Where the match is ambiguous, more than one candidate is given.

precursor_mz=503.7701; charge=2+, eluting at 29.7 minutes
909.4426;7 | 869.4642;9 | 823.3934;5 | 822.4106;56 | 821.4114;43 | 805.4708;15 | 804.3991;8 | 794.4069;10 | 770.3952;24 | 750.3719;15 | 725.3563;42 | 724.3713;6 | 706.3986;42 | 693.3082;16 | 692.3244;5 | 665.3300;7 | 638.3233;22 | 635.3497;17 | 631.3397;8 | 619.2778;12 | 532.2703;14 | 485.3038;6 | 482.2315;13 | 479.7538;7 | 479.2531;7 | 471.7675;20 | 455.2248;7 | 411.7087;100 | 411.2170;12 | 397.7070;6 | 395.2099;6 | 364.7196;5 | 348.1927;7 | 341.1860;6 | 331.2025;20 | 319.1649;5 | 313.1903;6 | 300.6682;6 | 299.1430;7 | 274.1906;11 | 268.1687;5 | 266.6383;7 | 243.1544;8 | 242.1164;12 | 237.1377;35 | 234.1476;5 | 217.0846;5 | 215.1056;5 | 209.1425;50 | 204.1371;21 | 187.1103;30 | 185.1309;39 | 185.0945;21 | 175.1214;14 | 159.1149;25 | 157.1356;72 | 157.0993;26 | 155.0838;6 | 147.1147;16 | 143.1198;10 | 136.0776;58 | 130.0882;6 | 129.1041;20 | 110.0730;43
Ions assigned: y1 +R at 175.12; y6 at 770.40; y7 +V at 869.46; b2 +HV at 237.14; y5-CH4SO at 635.35; a2 at 209.14; Imm-H at 110.07; Imm-Y at 136.08
Possible identities: {"HVAM[Oxidation]YLTR": "45%", "ALADSSLNSK selected as M+1": "20%"}

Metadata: Conditions of this sample: material: bacterial cells; medium: meat simulation medium; time: exponential growth phase. Digestion enzyme: trypsin. The measurements used Q Exactive HF-X as the mass spectrometer and HCD for fragmentation.